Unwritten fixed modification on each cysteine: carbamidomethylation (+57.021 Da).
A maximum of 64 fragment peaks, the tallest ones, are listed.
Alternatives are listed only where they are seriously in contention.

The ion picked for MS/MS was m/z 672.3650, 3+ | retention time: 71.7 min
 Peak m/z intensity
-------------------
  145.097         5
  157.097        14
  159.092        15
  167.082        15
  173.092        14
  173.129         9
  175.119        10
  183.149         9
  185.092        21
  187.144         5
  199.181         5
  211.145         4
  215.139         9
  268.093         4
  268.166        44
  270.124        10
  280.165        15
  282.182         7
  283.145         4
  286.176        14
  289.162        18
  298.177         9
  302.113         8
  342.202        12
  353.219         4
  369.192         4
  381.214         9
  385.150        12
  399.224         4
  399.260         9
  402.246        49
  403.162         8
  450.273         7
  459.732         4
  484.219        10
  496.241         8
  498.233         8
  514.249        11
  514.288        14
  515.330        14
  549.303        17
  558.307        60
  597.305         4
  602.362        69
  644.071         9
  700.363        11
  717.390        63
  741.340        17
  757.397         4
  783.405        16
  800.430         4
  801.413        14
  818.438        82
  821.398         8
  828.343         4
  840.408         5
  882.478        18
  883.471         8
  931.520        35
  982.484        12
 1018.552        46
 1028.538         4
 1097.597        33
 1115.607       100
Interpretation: ATLLDWTVPSLTDSILNR, very strong
Precursor error: -0.2 ppm
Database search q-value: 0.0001
Protein match: Slr0670 protein (slr0670, P72937)
Order not shown by the fragments: A1-T2
Fragment assignments: y1 (175.119), y2 (289.162), y3 (402.246), y4 (515.330), y5 (602.362), y6 (717.390), y7 (818.438), y8 (931.520), y9 (1018.552), y10 (1115.607), y10²⁺ (558.307), b2 (173.092), b3 (286.176), b4 (399.260), b5 (514.288), b6 (700.363), b7 (801.413), y7-H2O (800.430), y10-H2O (1097.597), y10-H2O²⁺ (549.303), b3-H2O (268.166), b7-H2O (783.405), b8-H2O (882.478), a2 (145.097), PS-CO internal (157.097), PS-H2O internal (167.082), PS internal (185.092), TL-CO internal (187.144), TL internal (215.139), TVP-H2O internal (280.165), TVP internal (298.177), DW internal (302.113), LLD internal (342.202), DWT-H2O internal (385.150), PSLT internal (399.224), DWT internal (403.162), PSLTD internal (514.249), Imm-W (159.092)
Further peaks fit a co-eluting peptide: M(+15.99)LGGFLWPLAAVGEYTSGK (3+), giving y7 (741.340), b7 (821.398), y8 (840.408), y10 (982.484)

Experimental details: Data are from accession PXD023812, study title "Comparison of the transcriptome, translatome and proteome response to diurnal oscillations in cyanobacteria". This one is from Synechocystis sp. PCC 6803 substr. GT-I. Proteolysis was carried out with trypsin. Instrument: Q Exactive HF; fragmentation: HCD.